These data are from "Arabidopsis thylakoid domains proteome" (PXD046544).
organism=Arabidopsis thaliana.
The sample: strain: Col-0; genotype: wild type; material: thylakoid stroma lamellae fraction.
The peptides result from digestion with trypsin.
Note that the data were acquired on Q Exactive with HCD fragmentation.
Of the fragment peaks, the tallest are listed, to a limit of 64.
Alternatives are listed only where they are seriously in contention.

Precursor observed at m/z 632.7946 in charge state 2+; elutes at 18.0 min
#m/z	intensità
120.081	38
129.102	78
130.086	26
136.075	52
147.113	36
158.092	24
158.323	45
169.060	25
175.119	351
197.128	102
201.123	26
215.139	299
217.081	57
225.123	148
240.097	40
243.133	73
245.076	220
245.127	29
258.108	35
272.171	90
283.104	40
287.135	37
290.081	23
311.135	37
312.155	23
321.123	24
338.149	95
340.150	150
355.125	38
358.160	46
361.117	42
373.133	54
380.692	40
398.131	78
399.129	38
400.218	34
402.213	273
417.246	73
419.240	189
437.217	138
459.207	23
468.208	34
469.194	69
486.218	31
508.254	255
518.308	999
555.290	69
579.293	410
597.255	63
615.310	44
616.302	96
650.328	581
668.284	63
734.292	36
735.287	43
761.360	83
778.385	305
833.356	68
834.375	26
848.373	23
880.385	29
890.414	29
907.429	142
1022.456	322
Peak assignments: y1+ +R (175.119), y2+ +M[+31.9898] (338.149), y3+ +V (437.217), y4+ +A (508.254), y5+ +A (579.293), y6+ +A (650.328), y7+ +Q (778.385), y8+ +E (907.429), y9+ +D (1022.456), b2+ +EL (243.133), b3+ +D (358.160), y1-NH3+ (158.092), y2-NH3+ (321.123), y7-NH3+ (761.360), b2-H2O+ (225.123), b3-H2O+ (340.150), b4-H2O+ (469.194), b5-H2O+ (597.255), b6-H2O+ (668.284), a2+ (215.139), int DE-CO (217.081), int EQ-H2O (240.097), int DE (245.076), int EQ (258.108), int DEQ-H2O (355.125), int DEQ (373.133), int LDEQ (486.218)
Best hit: ELDEQAAAVM[+31.9898]R - 0.90
Molecular formula: C50H85N15O21S
Precursor error: -1.5 ppm
Intensity explained: 58%
Bond coverage: 9 of 10
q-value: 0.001
Measured neutral mass: 1263.575 Da
Order taken from the database: E1-L2